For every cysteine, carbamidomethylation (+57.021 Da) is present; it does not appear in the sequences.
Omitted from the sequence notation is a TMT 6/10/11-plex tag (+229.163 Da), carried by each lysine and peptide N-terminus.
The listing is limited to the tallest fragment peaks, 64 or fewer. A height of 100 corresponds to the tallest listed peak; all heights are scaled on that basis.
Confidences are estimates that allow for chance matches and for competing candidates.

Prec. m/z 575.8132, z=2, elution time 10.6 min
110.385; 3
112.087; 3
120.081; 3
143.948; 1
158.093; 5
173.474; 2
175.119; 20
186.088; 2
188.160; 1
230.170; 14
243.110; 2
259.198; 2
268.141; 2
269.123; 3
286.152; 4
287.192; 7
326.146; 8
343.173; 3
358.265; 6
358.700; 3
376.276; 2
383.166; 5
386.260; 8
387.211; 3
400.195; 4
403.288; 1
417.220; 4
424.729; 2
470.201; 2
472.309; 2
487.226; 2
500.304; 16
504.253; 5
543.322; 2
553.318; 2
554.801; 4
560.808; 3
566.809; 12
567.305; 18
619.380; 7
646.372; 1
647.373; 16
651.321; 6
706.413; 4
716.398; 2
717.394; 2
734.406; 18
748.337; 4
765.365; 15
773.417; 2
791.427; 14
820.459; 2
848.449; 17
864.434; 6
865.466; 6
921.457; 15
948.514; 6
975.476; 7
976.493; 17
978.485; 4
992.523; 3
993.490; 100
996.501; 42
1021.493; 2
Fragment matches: y1+ 175.119, y4+ 417.220, y5+ 504.253, y6+ 651.321, y7+ 765.365, y8+ 864.434, b1+ 287.192, b2+ 386.260, b3+ 500.304, b4+ 647.373, b5+ 734.406, b6+ 791.427, b7+ 848.449, y1-NH3+ 158.093, y2-NH3+ 286.152, y3-NH3+ 343.173, y4-NH3+ 400.195, y5-NH3+ 487.226, y7-NH3+ 748.337, b5-H2O+ 716.398, b6-H2O+ 773.417, a1+ 259.198, a2+ 358.265, a3+ 472.309, a4+ 619.380, a5+ 706.413, precursor-H2O++ 566.809, precursor-NH3++ 567.305, GQ internal 186.088, GGQ internal 243.110, immonium R-NH3 112.087, immonium F 120.081, whole tag 230.170
Likeliest peptide: GVNFSGGQR
Estimated confidence: high
PTMs: only the fixed ones | Monoisotopic mass: 1149.6094 Da | Share of listed intensity explained: 49% | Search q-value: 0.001 | Neutral mass: 1149.612 Da | Order not shown by the fragments: none

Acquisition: Origin (species): Chlamydomonas reinhardtii. Conditions of this sample: material: extracellular vesicles from culture medium. For digestion, trypsin was used. The instrument in this experiment was Orbitrap Fusion; ions were fragmented by HCD.